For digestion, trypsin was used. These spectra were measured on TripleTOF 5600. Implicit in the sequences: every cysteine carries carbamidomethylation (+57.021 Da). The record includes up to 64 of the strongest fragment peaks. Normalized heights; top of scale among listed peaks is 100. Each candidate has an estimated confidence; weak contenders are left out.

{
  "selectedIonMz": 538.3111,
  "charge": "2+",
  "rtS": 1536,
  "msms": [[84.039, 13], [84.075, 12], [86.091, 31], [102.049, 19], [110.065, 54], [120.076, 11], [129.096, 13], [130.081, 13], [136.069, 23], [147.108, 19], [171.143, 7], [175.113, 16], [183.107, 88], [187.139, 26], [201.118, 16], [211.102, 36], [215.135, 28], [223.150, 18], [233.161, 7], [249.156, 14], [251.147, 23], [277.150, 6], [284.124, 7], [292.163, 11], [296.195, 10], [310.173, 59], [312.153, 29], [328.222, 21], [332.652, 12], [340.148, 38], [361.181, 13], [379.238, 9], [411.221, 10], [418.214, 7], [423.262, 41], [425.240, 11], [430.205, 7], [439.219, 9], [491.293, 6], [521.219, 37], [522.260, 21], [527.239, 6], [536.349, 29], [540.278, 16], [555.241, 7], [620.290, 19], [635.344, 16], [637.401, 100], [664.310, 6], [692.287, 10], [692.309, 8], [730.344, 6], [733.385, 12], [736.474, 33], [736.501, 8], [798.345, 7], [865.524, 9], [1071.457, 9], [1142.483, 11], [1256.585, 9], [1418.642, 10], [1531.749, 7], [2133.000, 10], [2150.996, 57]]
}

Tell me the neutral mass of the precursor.
Mass (neutral) 1074.608 Da, computed as (m/z − 1.00728) × 2.

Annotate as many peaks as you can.
310.173 [y2 +YK]; 423.262 [y3 +L]; 536.349 [y4 +L]; 637.401 [y5 +T]; 736.474 [y6 +V]; 340.148 [b3 +[-17.0265]-QVE]; 439.219 [b4 +V]; 522.260 [b5-H2O]; 635.344 [b6-H2O]; 312.153 [a3]; 328.222 [int. TLL]

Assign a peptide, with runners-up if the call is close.
[-17.0265]-QVEVTLLYK - high